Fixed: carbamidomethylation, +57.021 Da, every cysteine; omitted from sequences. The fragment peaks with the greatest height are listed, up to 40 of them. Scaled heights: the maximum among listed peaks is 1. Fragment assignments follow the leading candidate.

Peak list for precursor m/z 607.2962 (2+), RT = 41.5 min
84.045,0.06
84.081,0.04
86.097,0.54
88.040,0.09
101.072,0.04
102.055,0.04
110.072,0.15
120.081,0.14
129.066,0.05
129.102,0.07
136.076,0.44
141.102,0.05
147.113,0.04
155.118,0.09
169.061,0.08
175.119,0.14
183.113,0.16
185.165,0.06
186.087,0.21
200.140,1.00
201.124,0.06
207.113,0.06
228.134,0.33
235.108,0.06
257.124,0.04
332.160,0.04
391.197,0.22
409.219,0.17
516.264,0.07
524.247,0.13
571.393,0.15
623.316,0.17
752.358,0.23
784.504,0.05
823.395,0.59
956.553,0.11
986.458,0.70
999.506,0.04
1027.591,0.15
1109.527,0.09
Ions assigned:
175.119 → y1 +R
409.219 → y3 +FS
524.247 → y4 +D
623.316 → y5 +V
752.358 → y6 +E
823.395 → y7 +A
986.458 → y8 +Y
228.134 → b2 +NL
391.197 → b3 +Y
200.140 → a2
207.113 → internal-YA-CO
235.108 → internal-YA
84.045 → immonium E-H2O
86.097 → immonium L/I
88.040 → immonium D
102.055 → immonium E
120.081 → immonium F
136.076 → immonium Y
Shortlist:
#1 NLYAEVDFSR - very strong, 99%
PTMs: none | Chemical formula: C54H80N14O18 | Calculated monoisotopic mass: 1212.5775 Da | Precursor error: +0.3 ppm | Share of listed intensity explained: 74% | Backbone bonds with an ion: 7 of 9 | Residues whose order the peaks leave open: N1-L2, F8-S9

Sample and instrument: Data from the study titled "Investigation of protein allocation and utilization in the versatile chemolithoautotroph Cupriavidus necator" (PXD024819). This sample is of Cupriavidus necator H16 origin. The sample: strain: H16 (DSM 428); genome: GCA_000009285.2; material: whole cells; setting: chemostat steady state; medium: minimal medium, ammonium limitation (fructose carbon source); dilution rate: 0.20 per hour. Protease used: trypsin. Mass spectrometer: Q Exactive HF. Fragmentation method: HCD.